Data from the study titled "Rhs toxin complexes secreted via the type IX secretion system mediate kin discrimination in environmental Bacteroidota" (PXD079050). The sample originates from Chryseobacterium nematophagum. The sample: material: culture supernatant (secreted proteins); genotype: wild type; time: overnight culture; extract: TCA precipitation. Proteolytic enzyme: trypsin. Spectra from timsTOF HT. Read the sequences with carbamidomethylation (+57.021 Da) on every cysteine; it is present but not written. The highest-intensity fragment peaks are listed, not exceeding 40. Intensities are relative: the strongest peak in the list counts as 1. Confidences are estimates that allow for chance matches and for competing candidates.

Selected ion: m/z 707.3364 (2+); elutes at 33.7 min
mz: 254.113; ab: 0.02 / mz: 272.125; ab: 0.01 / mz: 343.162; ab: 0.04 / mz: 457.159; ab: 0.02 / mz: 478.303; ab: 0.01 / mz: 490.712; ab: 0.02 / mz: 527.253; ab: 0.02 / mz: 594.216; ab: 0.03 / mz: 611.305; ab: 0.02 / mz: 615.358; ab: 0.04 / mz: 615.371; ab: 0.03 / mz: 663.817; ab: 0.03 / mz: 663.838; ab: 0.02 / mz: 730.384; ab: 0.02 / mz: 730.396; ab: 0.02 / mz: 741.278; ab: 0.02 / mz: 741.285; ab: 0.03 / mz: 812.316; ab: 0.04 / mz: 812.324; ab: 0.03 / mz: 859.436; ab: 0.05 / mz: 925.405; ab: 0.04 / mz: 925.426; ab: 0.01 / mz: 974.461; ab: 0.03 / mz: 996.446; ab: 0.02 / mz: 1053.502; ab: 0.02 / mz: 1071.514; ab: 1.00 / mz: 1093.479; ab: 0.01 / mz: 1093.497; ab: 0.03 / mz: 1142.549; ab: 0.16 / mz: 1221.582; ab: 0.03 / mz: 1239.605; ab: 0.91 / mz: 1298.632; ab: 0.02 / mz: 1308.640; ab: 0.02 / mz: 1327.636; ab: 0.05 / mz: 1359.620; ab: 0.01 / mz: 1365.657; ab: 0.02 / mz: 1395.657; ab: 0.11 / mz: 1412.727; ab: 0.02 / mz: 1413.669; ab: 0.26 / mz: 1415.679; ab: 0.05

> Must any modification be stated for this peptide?
The answer is no.

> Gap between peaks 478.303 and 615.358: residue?
The difference is 137.055, which corresponds to histidine (H), residue mass 137.059.

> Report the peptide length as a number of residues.
Its length is 13 residues.

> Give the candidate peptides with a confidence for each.
#1 SSPAPDEDHFAIK, firm, 99%

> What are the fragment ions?
478.303 y4, 615.358 y5, 730.384 y6, 859.436 y7, 974.461 y8, 1071.514 y9, 1142.549 y10, 1239.605 y11, 663.817 y12(2+), 272.125 b3, 343.162 b4, 1053.502 y9-18, 527.253 y9-18(2+), 1221.582 y11-18, 611.305 y11-18(2+), 254.113 b3-18, 1413.669 parent, 457.159 internal PDED, 594.216 internal PDEDH, 741.285 internal PDEDHF

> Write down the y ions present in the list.
y4, y5, y6, y7, y8, y9, y10, y11 and y12.